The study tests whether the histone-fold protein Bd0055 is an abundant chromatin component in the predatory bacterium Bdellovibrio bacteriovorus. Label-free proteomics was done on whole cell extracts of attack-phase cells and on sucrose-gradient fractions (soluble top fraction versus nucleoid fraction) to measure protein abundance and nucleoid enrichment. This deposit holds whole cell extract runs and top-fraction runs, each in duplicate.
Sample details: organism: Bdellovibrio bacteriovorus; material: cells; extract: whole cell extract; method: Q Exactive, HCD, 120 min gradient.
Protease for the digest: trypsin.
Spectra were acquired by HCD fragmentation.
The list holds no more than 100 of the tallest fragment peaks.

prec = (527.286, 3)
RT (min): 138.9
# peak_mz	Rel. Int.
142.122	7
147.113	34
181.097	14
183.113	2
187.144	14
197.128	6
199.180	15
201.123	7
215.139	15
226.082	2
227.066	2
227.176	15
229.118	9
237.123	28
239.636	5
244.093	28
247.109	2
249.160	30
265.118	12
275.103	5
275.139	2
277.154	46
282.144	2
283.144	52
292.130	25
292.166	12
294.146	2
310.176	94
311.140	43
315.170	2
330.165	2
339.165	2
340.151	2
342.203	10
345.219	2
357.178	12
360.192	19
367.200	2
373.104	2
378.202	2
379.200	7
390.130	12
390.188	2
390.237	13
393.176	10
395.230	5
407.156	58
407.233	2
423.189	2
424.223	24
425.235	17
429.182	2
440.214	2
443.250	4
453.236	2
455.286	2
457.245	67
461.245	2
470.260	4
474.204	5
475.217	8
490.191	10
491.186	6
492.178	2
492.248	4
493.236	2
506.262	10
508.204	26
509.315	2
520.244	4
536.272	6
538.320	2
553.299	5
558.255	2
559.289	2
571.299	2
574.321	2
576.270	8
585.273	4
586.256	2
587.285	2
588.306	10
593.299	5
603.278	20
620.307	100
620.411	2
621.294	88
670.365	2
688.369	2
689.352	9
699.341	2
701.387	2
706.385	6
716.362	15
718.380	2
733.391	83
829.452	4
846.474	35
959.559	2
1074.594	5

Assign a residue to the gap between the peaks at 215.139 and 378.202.
Gap of 163.063 observed, consistent with residue mass 163.063 for tyrosine (Y).

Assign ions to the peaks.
[(147.113, "y(1)"), (310.176, "y(2)"), (457.245, "y(3)"), (620.307, "y(4)"), (733.391, "y(5)"), (367.200, "y(5)++"), (846.474, "y(6)"), (959.559, "y(7)"), (1074.594, "y(8)"), (215.139, "b(2)"), (378.202, "b(3)"), (506.262, "b(4)"), (621.294, "b(5)"), (292.166, "y(2)-H2O"), (440.214, "y(3)-NH3"), (197.128, "b(2)-H2O"), (360.192, "b(3)-H2O"), (603.278, "b(5)-H2O"), (716.362, "b(6)-H2O"), (829.452, "b(7)-H2O"), (187.144, "a(2)"), (199.180, "internal LL-CO"), (201.123, "internal DL-CO"), (227.176, "internal LL"), (229.118, "internal DL"), (237.123, "internal TY-CO"), (244.093, "internal QD"), (247.109, "internal TY-H2O"), (249.160, "internal LY-CO"), (265.118, "internal TY"), (277.154, "internal LY"), (283.144, "internal YF-CO"), (292.130, "internal YQ"), (311.140, "internal YF"), (342.203, "internal DLL"), (357.178, "internal QDL"), (390.237, "internal LLY"), (393.176, "internal TYQ"), (407.156, "internal YQD"), (424.223, "internal LYF"), (455.286, "internal DLLL"), (470.260, "internal QDLL"), (474.204, "internal YFY"), (508.204, "internal TYQD"), (587.285, "internal LYFY")]

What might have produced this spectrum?
ITYQDLLLYFYK
Assignment confidence: almost certain

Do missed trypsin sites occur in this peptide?
No.

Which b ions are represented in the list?
b2, b3, b4 and b5.

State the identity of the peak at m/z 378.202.
It is b(3) at m/z 378.202: the first 3 residues (ITY), charge 1+.